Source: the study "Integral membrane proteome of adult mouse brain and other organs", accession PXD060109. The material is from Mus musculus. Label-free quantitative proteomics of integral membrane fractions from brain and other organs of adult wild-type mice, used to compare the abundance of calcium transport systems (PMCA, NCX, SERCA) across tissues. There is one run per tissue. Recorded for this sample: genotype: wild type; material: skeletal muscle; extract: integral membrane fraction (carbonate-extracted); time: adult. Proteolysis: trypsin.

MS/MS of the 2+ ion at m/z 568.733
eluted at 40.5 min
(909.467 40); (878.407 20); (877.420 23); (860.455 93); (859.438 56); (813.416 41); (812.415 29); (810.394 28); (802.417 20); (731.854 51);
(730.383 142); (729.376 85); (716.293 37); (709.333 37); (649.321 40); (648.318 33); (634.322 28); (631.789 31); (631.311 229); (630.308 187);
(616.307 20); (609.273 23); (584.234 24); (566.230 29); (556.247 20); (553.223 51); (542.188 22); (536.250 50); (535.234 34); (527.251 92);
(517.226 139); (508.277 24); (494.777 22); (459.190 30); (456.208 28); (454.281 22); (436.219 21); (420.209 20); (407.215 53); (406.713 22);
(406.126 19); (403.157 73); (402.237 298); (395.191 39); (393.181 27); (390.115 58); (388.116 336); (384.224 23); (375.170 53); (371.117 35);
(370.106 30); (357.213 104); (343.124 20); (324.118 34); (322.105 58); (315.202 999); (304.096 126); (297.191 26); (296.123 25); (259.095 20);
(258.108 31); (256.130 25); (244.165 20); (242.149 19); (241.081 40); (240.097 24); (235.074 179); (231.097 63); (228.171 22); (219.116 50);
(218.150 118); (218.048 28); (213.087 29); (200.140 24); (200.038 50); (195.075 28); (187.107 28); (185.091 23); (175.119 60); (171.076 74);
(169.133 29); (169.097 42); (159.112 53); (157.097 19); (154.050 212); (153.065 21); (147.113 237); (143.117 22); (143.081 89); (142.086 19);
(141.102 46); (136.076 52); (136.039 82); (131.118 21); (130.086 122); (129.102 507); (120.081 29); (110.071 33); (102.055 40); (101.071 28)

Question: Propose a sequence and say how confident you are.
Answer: SM[Oxidation]SVYC[Trioxidation]SPAK - probable

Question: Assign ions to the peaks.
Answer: 147.11 y1, 218.15 y2, 315.20 y3, 402.24 y4, 553.22 y5, 716.29 y6, 235.07 b2, 322.11 b3, 584.23 b5, 129.10 y1-H2O, 130.09 y1-NH3, 200.14 y2-H2O, 297.19 y3-H2O, 384.22 y4-H2O, 171.08 b2-CH4SO, 258.11 b3-CH4SO, 304.10 b3-H2O, 403.16 b4-H2O, 566.23 b5-H2O, 556.25 a5, 256.13 internal SPA, 136.08 Y immonium